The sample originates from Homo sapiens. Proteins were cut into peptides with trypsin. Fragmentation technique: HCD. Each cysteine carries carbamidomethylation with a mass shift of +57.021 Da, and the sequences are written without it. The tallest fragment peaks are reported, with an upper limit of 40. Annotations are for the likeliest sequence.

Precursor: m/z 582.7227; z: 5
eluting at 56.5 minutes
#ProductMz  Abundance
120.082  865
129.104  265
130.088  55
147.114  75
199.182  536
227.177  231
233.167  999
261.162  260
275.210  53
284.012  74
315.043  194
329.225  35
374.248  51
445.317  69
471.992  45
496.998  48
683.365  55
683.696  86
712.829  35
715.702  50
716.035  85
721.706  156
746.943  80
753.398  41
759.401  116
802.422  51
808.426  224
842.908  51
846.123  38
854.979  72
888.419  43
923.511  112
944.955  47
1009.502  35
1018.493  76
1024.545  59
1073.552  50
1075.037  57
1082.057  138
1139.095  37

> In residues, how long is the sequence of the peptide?
Residues: 24.

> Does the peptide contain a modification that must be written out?
Negative.

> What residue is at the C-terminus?
Lysine (K).

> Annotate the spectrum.
147.114 [y(1)] | 275.210 [y(2)] | 445.317 [y(4)] | 746.943 [y(12)(2+)] | 854.979 [y(14)(2+)] | 923.511 [y(15)(2+)] | 1024.545 [y(17)(2+)] | 683.365 [y(17)(3+)] | 1082.057 [y(18)(2+)] | 721.706 [y(18)(3+)] | 759.401 [y(19)(3+)] | 808.426 [y(20)(3+)] | 846.123 [y(21)(3+)] | 227.177 [b(2)] | 374.248 [b(3)] | 129.104 [y(1)-H2O] | 130.088 [y(1)-NH3] | 1073.552 [y(18)-NH3(2+)] | 199.182 [a(2)] | 233.167 [int(LF-CO)] | 261.162 [int(LF)] | 120.082 [immonium F] | 683.696 [y(17)(3+) isotope]

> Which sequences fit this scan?
ILFIFIDSDHTDNQRILEFFGLKK
Confidence in the match: secure, 99%
Next best: none

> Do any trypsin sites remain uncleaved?
The missed-cleavage count is 2, with no cut after R15 and K23.